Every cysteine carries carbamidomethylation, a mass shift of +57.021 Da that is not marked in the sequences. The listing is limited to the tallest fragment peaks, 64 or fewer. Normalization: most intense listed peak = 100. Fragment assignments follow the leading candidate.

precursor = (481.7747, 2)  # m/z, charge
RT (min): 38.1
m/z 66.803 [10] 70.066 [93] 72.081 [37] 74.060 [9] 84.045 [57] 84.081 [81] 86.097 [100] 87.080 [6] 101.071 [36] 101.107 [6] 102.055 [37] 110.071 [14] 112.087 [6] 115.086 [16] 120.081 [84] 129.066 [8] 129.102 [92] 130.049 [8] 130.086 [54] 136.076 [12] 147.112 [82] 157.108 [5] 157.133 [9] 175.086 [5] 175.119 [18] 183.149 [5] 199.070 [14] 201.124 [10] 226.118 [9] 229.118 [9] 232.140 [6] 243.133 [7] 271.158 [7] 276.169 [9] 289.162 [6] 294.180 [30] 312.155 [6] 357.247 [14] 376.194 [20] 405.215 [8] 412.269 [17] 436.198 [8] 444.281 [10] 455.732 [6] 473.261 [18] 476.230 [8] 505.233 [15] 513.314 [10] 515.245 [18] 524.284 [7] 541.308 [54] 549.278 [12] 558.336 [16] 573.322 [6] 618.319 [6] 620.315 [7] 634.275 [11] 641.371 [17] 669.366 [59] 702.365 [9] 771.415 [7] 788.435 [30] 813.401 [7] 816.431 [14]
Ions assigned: 147.11 is y(1)+ +K, 294.18 is y(2)+ +F, 412.27 is b(4)+, 541.31 is b(5)+ +E, 271.16 is b(5)++, 669.37 is b(6)+ +Q, 816.43 is b(7)+ +F, 129.10 is y(1)-H2O+, 130.09 is y(1)-NH3+, 276.17 is y(2)-H2O+, 405.22 is y(3)-NH3+, 788.44 is y(7)-H2O+, 524.28 is b(5)-NH3+, 513.31 is a(5)+, 641.37 is a(6)+, 473.26 is precursor-NH3++, 84.05 is E-H2O immonium, 84.08 is K-NH3 immonium, 86.10 is L/I immonium, 101.07 is Q immonium, 101.11 is K immonium, 102.06 is E immonium, 112.09 is R-NH3 immonium, 120.08 is F immonium
Match: RLAAEQFK
Match confidence: 0.95
Formula: C43H71N13O12; Calculated monoisotopic mass: 961.5345 Da; Precursor mass error: +0.3 ppm; Taxon: Mus musculus; Observed mass: 961.535 Da; Order taken from the database: R1-A4
Probably mixed in: KAEGEPQEESPLK (3+, m/z 481.24): 357.25 is y(3)+, 444.28 is y(4)+, 515.25 is b(5)+, 573.32 is y(5)+, 702.37 is y(6)+

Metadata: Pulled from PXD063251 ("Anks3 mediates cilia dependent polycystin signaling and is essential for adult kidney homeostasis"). The sample originates from Mus musculus. Recorded for this sample: strain: Pkd1 flox/flox; Pax8rtTA; TetOCre; material: primary kidney cell culture; extract: anti-Anks3 immunoprecipitate, 75 kDa gel band. Digest: trypsin. The instrument used was Q Exactive Plus.